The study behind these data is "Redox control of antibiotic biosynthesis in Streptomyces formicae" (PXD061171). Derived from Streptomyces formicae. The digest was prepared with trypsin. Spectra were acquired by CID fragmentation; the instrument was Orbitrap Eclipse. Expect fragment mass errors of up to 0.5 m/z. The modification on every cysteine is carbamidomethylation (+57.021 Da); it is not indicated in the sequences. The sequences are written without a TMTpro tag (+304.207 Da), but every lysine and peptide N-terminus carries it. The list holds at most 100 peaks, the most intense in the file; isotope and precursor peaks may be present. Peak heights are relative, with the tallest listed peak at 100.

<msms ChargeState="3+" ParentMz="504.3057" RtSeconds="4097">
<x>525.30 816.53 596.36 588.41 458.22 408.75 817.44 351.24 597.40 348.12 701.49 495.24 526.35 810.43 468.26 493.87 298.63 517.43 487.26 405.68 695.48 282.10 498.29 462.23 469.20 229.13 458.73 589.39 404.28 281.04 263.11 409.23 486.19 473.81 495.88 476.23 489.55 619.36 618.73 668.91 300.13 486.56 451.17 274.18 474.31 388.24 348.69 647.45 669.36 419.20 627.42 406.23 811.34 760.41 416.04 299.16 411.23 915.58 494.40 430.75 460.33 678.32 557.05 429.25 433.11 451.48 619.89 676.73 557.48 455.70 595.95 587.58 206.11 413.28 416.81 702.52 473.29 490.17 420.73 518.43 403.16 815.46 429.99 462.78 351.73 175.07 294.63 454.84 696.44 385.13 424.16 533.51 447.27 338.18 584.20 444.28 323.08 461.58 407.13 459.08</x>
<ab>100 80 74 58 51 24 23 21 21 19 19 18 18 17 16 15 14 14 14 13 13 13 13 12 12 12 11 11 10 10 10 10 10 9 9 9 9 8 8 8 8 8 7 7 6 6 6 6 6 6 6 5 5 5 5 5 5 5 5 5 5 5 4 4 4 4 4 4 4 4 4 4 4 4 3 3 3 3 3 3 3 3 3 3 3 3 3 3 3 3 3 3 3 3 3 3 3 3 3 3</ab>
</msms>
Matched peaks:
175.07: y1
274.18: y2
411.23: y3
468.26: y4
525.30: y5
263.11: y5++
596.36: y6
298.63: y6++
695.48: y7
348.12: y7++
810.43: y8
405.68: y8++
462.23: y9++
404.28: b1
517.43: b2
588.41: b3
701.49: b4
816.53: b5
915.58: b6
458.22: b6++
493.87: b7++
619.36: b10++
668.91: b11++
518.43: b2 isotope
526.35: y5 isotope
589.39: b3 isotope
597.40: y6 isotope
696.44: y7 isotope
702.52: b4 isotope
811.34: y8 isotope
817.44: b5 isotope
Possible peptides:
1) VLAIDVAGGHVR	99%
Mods: only the fixed ones; Molecular formula: C61[13C]7H116N18[15N]2O18; Intensity explained: 61%; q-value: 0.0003; Taxon: Streptomyces formicae; Stretches of unproven order: none